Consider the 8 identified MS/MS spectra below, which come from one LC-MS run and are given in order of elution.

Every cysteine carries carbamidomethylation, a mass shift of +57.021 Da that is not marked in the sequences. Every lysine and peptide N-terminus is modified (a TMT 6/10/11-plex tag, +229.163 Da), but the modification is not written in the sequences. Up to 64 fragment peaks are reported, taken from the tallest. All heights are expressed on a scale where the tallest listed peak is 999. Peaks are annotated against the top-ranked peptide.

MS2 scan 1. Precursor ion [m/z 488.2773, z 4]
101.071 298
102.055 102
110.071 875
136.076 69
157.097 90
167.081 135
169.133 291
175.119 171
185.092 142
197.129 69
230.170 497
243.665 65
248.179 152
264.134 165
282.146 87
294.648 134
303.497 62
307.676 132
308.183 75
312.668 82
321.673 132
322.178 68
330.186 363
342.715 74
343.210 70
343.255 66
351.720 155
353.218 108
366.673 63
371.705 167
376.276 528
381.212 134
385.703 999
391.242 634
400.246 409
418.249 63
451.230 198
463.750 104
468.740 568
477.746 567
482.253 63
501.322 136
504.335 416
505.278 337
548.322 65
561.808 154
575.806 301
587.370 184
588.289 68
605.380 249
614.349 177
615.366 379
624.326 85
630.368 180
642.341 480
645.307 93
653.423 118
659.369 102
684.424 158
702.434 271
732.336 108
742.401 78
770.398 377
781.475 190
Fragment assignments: {"376.28": "y1", "504.34": "y2", "605.38": "y3", "702.43": "y4", "351.72": "y4^2+", "400.25": "y5^2+", "418.25": "b2", "505.28": "b3", "642.34": "b4", "321.67": "b4^2+", "770.40": "b5", "385.70": "b5^2+", "477.75": "b7^2+", "575.81": "b9^2+", "624.33": "b10^2+", "587.37": "y3-H2O", "684.42": "y4-H2O", "342.72": "y4-H2O^2+", "343.21": "y4-NH3^2+", "781.48": "y5-H2O", "391.24": "y5-H2O^2+", "312.67": "b4-H2O^2+", "468.74": "b7-H2O^2+", "614.35": "a4", "742.40": "a5", "157.10": "int(PS-CO)", "167.08": "int(PS-H2O)", "169.13": "int(PV-CO)", "185.09": "int(PS)", "197.13": "int(PV)", "264.13": "int(PSP-H2O)", "282.15": "int(PSP)", "381.21": "int(PSPV)", "101.07": "imm Q", "110.07": "imm H", "230.17": "tag ion"}
ID: STSHQPSPVPPTQK with an M+1 precursor
Chance of being right: 0.99
Other contenders: none
Intensity explained: 74%
Cleavages seen: 10 of 13
Taxon: Gallus gallus
Observed mass: 1949.080 Da (M+1 peak)

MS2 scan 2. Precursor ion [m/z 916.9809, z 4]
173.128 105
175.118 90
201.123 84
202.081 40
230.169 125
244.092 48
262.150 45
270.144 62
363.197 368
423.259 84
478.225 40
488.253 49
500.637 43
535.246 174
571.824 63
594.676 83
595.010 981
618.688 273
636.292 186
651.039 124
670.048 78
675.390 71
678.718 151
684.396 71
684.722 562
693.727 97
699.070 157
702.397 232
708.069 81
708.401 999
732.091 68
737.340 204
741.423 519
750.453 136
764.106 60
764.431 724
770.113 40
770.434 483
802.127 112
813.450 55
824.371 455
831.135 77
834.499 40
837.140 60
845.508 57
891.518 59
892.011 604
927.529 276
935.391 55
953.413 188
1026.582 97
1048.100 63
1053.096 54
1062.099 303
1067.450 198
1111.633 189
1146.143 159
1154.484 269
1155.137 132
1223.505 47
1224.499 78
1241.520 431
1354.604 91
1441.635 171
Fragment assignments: {"175.12": "y1", "262.15": "y2", "363.20": "y3", "478.23": "y4", "535.25": "y5", "636.29": "y6", "737.34": "y7", "824.37": "y8", "953.41": "y9", "1067.45": "y10", "1154.48": "y11", "1241.52": "y12", "1354.60": "y13", "1441.64": "y14", "488.25": "b2", "845.51": "b3", "423.26": "b3^2+", "571.82": "b6^2+", "750.45": "b7^2+", "500.64": "b7^3+", "834.50": "b9^2+", "892.01": "b10^2+", "595.01": "b10^3+", "927.53": "b11^2+", "618.69": "b11^3+", "651.04": "b12^3+", "1026.58": "b13^2+", "684.72": "b13^3+", "1062.10": "b14^2+", "708.40": "b14^3+", "1111.63": "b15^2+", "741.42": "b15^3+", "1155.14": "b16^2+", "770.43": "b16^3+", "837.14": "b18^3+", "1223.51": "y12-H2O", "1224.50": "y12-NH3", "1053.10": "b14-H2O^2+", "1146.14": "b16-H2O^2+", "173.13": "int(SL-CO)", "201.12": "int(SL)", "202.08": "int(SN)", "244.09": "int(NE)", "270.14": "int(APT)", "230.17": "tag ion"}
ID: EEKPAEKPADAPTAVSLSSNESTTGDTSR with an M+2 precursor
Chance of being right: 0.99
Other contenders: none
Intensity explained: 81%
Cleavages seen: 24 of 28
Taxon: Gallus gallus
Observed mass: 3663.894 Da (M+2 peak)

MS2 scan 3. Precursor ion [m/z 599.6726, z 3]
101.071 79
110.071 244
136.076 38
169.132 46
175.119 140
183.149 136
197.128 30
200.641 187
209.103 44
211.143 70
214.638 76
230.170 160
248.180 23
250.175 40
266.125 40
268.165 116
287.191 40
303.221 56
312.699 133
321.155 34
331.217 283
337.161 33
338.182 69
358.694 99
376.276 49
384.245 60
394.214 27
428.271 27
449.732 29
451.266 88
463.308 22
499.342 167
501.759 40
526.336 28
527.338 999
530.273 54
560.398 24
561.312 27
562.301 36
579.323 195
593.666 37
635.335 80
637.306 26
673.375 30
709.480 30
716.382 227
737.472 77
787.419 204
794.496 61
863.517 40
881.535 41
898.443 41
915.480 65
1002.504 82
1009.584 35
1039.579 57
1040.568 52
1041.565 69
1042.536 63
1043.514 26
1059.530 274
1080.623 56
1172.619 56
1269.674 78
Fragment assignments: {"175.12": "y1", "338.18": "y2", "451.27": "y3", "579.32": "y4", "716.38": "y5", "358.69": "y5^2+", "787.42": "y6", "394.21": "y6^2+", "915.48": "y7", "1002.50": "y8", "501.76": "y8^2+", "1059.53": "y9", "530.27": "y9^2+", "1172.62": "y10", "1269.67": "y11", "635.34": "y11^2+", "331.22": "b1", "428.27": "b2", "527.34": "b3", "737.47": "b5", "794.50": "b6", "881.54": "b7", "1009.58": "b8", "1080.62": "b9", "673.38": "b11^2+", "321.16": "y2-NH3", "561.31": "y4-H2O", "562.30": "y4-NH3", "898.44": "y7-NH3", "449.73": "y7-NH3^2+", "863.52": "b7-H2O", "303.22": "a1", "499.34": "a3", "709.48": "a5", "593.67": "precursor-NH3^3+", "169.13": "int(PV-CO)", "183.15": "int(PL-CO)", "197.13": "int(PV)", "209.10": "int(AH)", "211.14": "int(PL)", "266.13": "int(HQ)", "268.17": "int(PLG)", "337.16": "int(QAH)", "101.07": "imm Q", "110.07": "imm H", "136.08": "imm Y", "230.17": "tag ion"}
ID: TPVPLGSQAHQIYR with an M+1 precursor
Chance of being right: 0.99
Other contenders: none
Intensity explained: 83%
Cleavages seen: 13 of 13
Taxon: Gallus gallus
Observed mass: 1795.996 Da (M+1 peak)

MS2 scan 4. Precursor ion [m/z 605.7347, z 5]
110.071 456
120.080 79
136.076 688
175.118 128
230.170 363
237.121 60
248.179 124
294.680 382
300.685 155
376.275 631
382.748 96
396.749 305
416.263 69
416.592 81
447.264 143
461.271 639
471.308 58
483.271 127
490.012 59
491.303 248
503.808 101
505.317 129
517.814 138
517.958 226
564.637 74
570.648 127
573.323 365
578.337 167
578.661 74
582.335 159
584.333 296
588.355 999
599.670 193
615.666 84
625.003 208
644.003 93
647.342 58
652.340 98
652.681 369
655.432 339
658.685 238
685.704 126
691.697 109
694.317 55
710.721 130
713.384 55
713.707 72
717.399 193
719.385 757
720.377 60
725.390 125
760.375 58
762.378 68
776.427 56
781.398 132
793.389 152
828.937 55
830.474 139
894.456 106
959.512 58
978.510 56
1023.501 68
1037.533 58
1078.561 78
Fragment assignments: {"376.28": "y1", "491.30": "y2", "588.36": "y3", "294.68": "y3^2+", "300.69": "b3^2+", "483.27": "b6^2+", "776.43": "b9^2+", "517.96": "b9^3+", "570.65": "b11^3+", "625.00": "b12^3+", "658.69": "b13^3+", "725.39": "b15^3+", "978.51": "b13-H2O^2+", "110.07": "imm H", "136.08": "imm Y", "230.17": "tag ion"}
ID: RVDIHDNKDGTYTVTYVPDK with an M+1 precursor
Chance of being right: 0.99
Other contenders: none
Intensity explained: 42%
Cleavages seen: 10 of 19
Observed mass: 3023.637 Da (M+1 peak)

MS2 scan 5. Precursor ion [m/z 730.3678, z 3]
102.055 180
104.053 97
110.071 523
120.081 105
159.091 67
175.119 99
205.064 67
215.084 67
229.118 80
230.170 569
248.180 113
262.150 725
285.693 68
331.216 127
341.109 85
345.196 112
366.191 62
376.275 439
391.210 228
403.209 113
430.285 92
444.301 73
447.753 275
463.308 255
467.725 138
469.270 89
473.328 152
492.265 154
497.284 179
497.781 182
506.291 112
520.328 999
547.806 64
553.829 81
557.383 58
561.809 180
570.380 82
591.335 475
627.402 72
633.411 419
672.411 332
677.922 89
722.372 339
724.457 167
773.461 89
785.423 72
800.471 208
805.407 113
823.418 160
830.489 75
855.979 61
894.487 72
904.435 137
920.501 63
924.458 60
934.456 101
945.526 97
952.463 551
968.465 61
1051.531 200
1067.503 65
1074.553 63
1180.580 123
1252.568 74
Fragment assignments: {"376.28": "y1", "463.31": "y2", "520.33": "y3", "633.41": "y4", "894.49": "y7", "447.75": "y7^2+", "345.20": "b1", "492.27": "b2", "591.34": "b3", "722.37": "b4", "823.42": "b5", "952.46": "b6", "1051.53": "b7", "1180.58": "b8", "830.49": "y7-CH4SO", "805.41": "b5-H2O", "934.46": "b6-H2O", "205.06": "int(GM(+15.99))", "229.12": "int(EV)", "102.06": "imm E", "104.05": "imm M", "120.08": "imm F", "230.17": "tag ion"}
ID: DFVMTEVEN(+0.98)GGM(+15.99)LGSK
Chance of being right: 0.90
Other contenders: none
Intensity explained: 52%
Cleavages seen: 13 of 15
Observed mass: 2188.082 Da

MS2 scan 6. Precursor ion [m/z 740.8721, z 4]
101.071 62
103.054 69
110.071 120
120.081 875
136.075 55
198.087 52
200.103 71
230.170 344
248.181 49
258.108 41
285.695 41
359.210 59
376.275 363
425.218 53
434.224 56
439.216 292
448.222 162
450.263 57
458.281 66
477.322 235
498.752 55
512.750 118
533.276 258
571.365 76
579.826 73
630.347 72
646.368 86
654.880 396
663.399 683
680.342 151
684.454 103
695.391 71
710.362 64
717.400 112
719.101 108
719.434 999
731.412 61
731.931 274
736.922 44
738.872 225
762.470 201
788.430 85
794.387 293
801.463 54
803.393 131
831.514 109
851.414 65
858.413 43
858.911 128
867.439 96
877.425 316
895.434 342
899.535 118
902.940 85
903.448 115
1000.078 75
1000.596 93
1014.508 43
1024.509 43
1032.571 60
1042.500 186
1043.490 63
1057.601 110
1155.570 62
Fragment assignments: {"376.28": "y1", "477.32": "y2", "663.40": "y3", "762.47": "y4", "899.54": "y5", "450.26": "y5^2+", "1057.60": "y7", "579.83": "y8^2+", "630.35": "y9^2+", "710.36": "y10^2+", "738.87": "y11^2+", "803.39": "y12^2+", "867.44": "y13^2+", "902.94": "y14^2+", "533.28": "b3", "680.34": "b4", "794.39": "b5", "895.43": "b6", "1042.50": "b7", "1155.57": "b8", "646.37": "y3-NH3", "858.41": "y13-H2O^2+", "858.91": "y13-NH3^2+", "877.43": "b6-H2O", "1014.51": "a7", "200.10": "int(AQ)", "258.11": "int(QE)", "101.07": "imm Q", "110.07": "imm H", "120.08": "imm F", "230.17": "tag ion", "903.45": "y14^2+ isotope"}
ID: TSDFNTFLAQEGCTTGTHVWTK with an M+1 precursor
Chance of being right: 0.99
Other contenders: none
Intensity explained: 60%
Cleavages seen: 18 of 21
Taxon: Gallus gallus
Observed mass: 2959.459 Da (M+1 peak)

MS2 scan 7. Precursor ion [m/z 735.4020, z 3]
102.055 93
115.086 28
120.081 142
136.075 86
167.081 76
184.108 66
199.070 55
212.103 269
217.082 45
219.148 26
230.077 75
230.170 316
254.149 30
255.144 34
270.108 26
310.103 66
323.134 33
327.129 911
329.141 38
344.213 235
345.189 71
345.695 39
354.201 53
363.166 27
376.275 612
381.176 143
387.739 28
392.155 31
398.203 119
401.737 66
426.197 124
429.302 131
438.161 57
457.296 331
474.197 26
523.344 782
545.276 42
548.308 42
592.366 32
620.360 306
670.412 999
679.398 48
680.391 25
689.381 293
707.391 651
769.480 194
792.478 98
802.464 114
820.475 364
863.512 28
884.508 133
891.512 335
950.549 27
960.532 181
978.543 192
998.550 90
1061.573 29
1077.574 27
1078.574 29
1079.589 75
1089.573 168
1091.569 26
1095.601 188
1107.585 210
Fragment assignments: {"376.28": "y1", "523.34": "y2", "670.41": "y3", "769.48": "y4", "884.51": "y5", "998.55": "y6", "1095.60": "y7", "548.31": "y7^2+", "344.21": "b1", "457.30": "b2", "620.36": "b3", "707.39": "b4", "820.48": "b5", "891.51": "b6", "978.54": "b7", "1107.59": "b8", "1078.57": "y7-NH3", "689.38": "b4-H2O", "802.46": "b5-H2O", "960.53": "b7-H2O", "1089.57": "b8-H2O", "429.30": "a2", "592.37": "a3", "679.40": "a4", "792.48": "a5", "863.51": "a6", "950.55": "a7", "1079.59": "a8", "184.11": "int(PN-CO)", "199.07": "int(SE-H2O)", "212.10": "int(PN)", "217.08": "int(SE)", "230.08": "int(ND)", "327.13": "int(PND)", "426.20": "int(PNDV)", "102.06": "imm E", "120.08": "imm F", "136.08": "imm Y", "230.17": "tag ion"}
ID: NIYSLASEPNDVFFK with an M+2 precursor
Chance of being right: 0.99
Other contenders: none
Intensity explained: 89%
Cleavages seen: 14 of 14
Taxon: Gallus gallus
Observed mass: 2203.184 Da (M+2 peak)

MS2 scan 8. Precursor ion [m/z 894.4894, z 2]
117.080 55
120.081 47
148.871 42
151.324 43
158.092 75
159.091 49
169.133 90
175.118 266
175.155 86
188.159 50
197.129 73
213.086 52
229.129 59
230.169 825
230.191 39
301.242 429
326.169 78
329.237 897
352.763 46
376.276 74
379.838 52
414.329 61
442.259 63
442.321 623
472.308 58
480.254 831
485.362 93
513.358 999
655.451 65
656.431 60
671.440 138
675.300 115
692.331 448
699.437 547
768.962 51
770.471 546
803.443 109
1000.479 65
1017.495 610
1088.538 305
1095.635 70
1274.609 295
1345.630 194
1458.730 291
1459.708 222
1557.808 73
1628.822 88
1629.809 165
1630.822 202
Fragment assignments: {"175.12": "y1", "480.25": "y4", "692.33": "y6", "1017.50": "y9", "1088.54": "y10", "1274.61": "y11", "1458.73": "y13", "329.24": "b1", "442.32": "b2", "513.36": "b3", "699.44": "b4", "770.47": "b5", "1095.64": "b8", "158.09": "y1-NH3", "229.13": "y2-NH3", "675.30": "y6-NH3", "301.24": "a1", "414.33": "a2", "485.36": "a3", "671.44": "a4", "169.13": "int(PV-CO)", "197.13": "int(PV)", "213.09": "int(PD)", "326.17": "int(PVE)", "120.08": "imm F", "159.09": "imm W", "230.17": "tag ion"}
ID: VLAWAPVEPDFSAR with an M+1 precursor
Chance of being right: 0.99
Other contenders: none
Intensity explained: 82%
Cleavages seen: 8 of 13
Taxon: Gallus gallus
Observed mass: 1786.964 Da (M+1 peak)

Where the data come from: The sample derives from Gallus gallus. The sample: strain: specific-pathogen-free chicken; material: bursa of Fabricius; fraction: 5. Digestion: trypsin. Precursors were fragmented using HCD; instrument: Q Exactive Plus.